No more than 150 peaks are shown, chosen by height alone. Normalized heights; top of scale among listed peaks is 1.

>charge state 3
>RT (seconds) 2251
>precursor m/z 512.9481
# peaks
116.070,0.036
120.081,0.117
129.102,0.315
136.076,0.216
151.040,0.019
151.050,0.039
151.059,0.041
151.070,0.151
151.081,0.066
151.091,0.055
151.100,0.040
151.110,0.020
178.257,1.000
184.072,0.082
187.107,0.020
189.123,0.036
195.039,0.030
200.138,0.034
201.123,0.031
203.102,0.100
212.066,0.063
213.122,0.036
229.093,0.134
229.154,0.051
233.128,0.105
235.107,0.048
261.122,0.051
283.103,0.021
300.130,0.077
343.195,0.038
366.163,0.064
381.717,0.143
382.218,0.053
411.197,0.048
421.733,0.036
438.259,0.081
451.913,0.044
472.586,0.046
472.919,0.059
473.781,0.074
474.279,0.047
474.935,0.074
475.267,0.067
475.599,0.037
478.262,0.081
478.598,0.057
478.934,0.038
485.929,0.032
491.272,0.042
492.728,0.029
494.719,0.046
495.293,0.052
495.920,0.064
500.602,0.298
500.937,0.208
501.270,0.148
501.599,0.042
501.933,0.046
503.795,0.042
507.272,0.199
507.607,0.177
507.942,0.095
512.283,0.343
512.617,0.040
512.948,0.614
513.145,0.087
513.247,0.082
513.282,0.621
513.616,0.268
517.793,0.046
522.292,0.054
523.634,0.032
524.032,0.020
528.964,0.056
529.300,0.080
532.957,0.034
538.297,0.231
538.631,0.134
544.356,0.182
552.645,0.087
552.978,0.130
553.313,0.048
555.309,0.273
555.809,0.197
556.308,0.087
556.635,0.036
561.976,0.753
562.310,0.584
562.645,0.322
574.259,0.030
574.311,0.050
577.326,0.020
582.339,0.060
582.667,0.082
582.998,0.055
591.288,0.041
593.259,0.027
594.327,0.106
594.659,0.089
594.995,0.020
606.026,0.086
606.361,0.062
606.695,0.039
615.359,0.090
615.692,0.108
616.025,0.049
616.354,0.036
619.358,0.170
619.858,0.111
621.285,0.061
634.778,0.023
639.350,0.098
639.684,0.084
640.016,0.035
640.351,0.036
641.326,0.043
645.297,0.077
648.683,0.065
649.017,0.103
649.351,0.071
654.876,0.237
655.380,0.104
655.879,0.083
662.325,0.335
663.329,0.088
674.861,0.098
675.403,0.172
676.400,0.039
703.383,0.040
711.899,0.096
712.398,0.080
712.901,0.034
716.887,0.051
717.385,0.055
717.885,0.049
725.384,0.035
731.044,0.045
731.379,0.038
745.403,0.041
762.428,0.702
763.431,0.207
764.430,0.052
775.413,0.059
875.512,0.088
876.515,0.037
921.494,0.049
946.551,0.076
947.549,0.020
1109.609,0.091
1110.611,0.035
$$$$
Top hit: NNAKYAISMARKIG, 99%
Modified residues: none; Theoretical neutral mass: 1535.8242 Da; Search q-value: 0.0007; From protein: Plastin-2 (LCP1, P13796); Position in protein: 581-594; Protein's organism: Homo sapiens
Marked peaks: [(136.076, "Y immonium"), (189.123, "y2"), (212.066, "b2-17"), (229.093, "b2"), (283.103, "b3-17"), (300.130, "b3"), (381.717, "y7^2"), (382.218, "y7^2 iso1"), (411.197, "b4-17"), (438.259, "y8^2"), (473.781, "y9^2"), (474.279, "y9^2 iso1"), (474.935, "y13^3"), (475.267, "y13^3 iso1"), (475.599, "y13^3 iso2"), (507.272, "precursor-17^3"), (507.607, "precursor-17^3 iso1"), (507.942, "precursor-17^3 iso2"), (512.948, "precursor^3"), (513.282, "precursor^3 iso1"), (513.616, "precursor^3 iso2"), (544.356, "y5"), (555.309, "y10^2"), (555.809, "y10^2 iso1"), (556.308, "y10^2 iso2"), (574.259, "b5-17"), (591.288, "b5"), (619.358, "y11^2"), (619.858, "y11^2 iso1"), (645.297, "b6-17"), (654.876, "y12^2"), (655.380, "y12^2 iso1"), (655.879, "y12^2 iso2"), (662.325, "b6"), (663.329, "b6 iso1"), (674.861, "b12^2"), (675.403, "y6"), (676.400, "y6 iso1"), (703.383, "y13-17^2"), (711.899, "y13^2"), (712.398, "y13^2 iso1"), (712.901, "y13^2 iso2"), (745.403, "y7-17"), (762.428, "y7"), (763.431, "y7 iso1"), (764.430, "y7 iso2"), (775.413, "b7"), (875.512, "y8"), (876.515, "y8 iso1"), (946.551, "y9"), (947.549, "y9 iso1"), (1109.609, "y10"), (1110.611, "y10 iso1")]

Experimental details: Sample origin: Homo sapiens. Sample conditions: material: brain tumor tissue; clinical group: medulloblastoma; extract: HLA class II immunoprecipitation (Tü39 and L243). The experiment did not involve protease digestion of the sample. For these measurements the instrument was Orbitrap Fusion Lumos and fragmentation was done by HCD.